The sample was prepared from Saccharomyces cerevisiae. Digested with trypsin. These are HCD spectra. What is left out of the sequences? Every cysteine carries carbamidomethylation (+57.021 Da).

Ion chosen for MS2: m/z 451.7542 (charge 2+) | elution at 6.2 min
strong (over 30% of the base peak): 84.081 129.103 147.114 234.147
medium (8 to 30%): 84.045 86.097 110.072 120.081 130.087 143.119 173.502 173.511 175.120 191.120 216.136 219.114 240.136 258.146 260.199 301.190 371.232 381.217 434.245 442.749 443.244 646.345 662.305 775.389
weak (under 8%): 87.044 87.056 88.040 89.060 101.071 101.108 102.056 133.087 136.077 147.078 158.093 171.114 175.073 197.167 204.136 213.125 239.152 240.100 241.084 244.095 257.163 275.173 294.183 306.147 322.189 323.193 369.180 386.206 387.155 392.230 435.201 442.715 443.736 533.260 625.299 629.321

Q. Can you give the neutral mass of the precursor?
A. Neutral mass = 2 × (m/z − 1.00728) = 901.494 Da.

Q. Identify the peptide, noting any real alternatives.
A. QKEQELK
Confidence: very strong, 98%

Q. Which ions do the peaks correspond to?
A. 84.045 [imm. E-H2O], 84.081 [imm. K-NH3], 86.097 [imm. L/I], 101.071 [a1], 101.108 [imm. K], 102.056 [imm. E], 129.103 [y1-H2O], 130.087 [y1-NH3], 147.114 [y1], 239.152 [b2-H2O], 240.136 [b2-NH3], 257.163 [b2], 260.199 [y2], 369.180 [b3-NH3], 371.232 [y3-H2O], 386.206 [b3], 387.155 [int(EQE)], 442.749 [parent-H2O++], 443.244 [parent-NH3++], 625.299 [b5-H2O], 629.321 [y5-NH3], 646.345 [y5]

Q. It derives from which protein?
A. Asparagine--tRNA ligase, cytoplasmic (DED81, P38707), residues 81 to 87.